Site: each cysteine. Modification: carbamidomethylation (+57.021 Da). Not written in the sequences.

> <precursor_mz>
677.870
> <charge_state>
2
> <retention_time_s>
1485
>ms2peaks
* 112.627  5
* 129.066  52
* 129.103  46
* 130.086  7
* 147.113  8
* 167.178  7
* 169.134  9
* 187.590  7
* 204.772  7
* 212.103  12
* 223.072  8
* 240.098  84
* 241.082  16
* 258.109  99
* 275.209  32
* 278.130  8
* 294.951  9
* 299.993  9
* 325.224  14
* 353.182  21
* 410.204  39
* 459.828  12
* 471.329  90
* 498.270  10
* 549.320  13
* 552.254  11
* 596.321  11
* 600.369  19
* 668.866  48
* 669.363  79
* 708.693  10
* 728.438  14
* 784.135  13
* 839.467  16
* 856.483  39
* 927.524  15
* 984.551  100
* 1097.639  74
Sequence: EQLGAQQEPVKK
Probability: 99%
Competing matches: none
Modified residues: none | Calculated monoisotopic mass: 1353.7252 Da | Intensity explained: 86% | From protein: CASP8 and FADD-like apoptosis regulator (CFLAR, O15519) | Location: 215-226 | Taxon: Homo sapiens | Order not shown by the fragments: E1-Q2, P9-V10
Ions assigned:
984.551: y9
258.109: b2
471.329: y4
240.098: b2-18
669.363: prec-17(2+)
1097.639: y10
129.066: internal GA
668.866: prec-18(2+)
129.103: y1-18
856.483: y7
410.204: b4-18
275.209: y2
353.182: b3-18
600.369: y5
839.467: y7-17
241.082: b2-17
927.524: y8
325.224: internal PVK
728.438: y6
549.320: y10(2+)
147.113: y1
130.086: y1-17

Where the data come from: Origin (species): Homo sapiens. Digestion was done with trypsin. MS2 fragmentation method: HCD.